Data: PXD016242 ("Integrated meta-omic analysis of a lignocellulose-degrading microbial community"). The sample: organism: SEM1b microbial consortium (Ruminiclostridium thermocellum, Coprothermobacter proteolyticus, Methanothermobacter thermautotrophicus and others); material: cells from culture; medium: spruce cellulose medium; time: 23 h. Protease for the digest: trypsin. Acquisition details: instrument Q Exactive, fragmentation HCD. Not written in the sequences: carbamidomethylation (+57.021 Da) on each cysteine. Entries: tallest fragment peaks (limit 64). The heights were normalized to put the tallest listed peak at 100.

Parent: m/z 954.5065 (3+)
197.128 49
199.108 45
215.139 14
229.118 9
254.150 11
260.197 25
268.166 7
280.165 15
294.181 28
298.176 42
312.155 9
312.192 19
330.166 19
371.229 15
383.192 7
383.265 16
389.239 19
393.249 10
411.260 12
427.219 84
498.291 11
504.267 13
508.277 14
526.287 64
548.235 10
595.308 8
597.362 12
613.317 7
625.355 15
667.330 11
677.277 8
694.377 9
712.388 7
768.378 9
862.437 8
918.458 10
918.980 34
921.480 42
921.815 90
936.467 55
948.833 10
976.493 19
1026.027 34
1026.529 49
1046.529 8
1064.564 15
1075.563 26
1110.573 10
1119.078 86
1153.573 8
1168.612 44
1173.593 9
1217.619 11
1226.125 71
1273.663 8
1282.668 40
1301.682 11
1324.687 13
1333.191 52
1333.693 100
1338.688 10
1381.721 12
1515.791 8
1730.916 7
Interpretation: VPTLDVSVVDLTCRLEKPATYDEIK
Match probability: 0.99
Alternatives: none close
Mods: only the fixed ones
Chemical formula: C126H209N31O42S
Protein: Glyceraldehyde-3-phosphate dehydrogenase (Cthe_0137, A3DBP9)
Residues: 234-258
Precursor neutral mass: 2860.498 Da
Order not shown by the fragments: T12-E16, P18-A19, I24-K25
Peaks accounted for: 197.128 b2, 199.108 int. PT, 215.139 int. TL, 229.118 int. LD, 260.197 y2, 280.165 b3-H2O, 294.181 int. PTL-H2O, 298.176 b3, 312.155 int. TLD-H2O, 312.192 int. PTL, 330.166 int. TLD, 371.229 y3-H2O, 383.265 a4, 389.239 y3, 393.249 b4-H2O, 411.260 b4, 427.219 int. PTLD, 498.291 a5, 504.267 y4, 508.277 b5-H2O, 526.287 b5, 548.235 int. PATYD, 597.362 a6, 613.317 int. PTLDVS, 625.355 b6, 667.330 y5, 677.277 int. PATYDE, 694.377 b7-H2O, 712.388 b7, 768.378 y6, 862.437 y14^2+, 918.458 y8-H2O, 918.980 y15^2+, 921.480 y24^3+, 921.815 y24^3+ isotope, 936.467 y8, 948.833 precursor-NH3^3+, 976.493 y16^2+, 1026.027 y17^2+, 1026.529 y17^2+ isotope, 1064.564 y9, 1075.563 y18^2+, 1110.573 y19-NH3^2+, 1119.078 y19^2+, 1168.612 y20^2+, 1217.619 y21-NH3^2+, 1226.125 y21^2+, 1273.663 y22-H2O^2+, 1282.668 y22^2+, 1324.687 y23-NH3^2+, 1333.191 y23^2+, 1333.693 y23^2+ isotope, 1381.721 y24^2+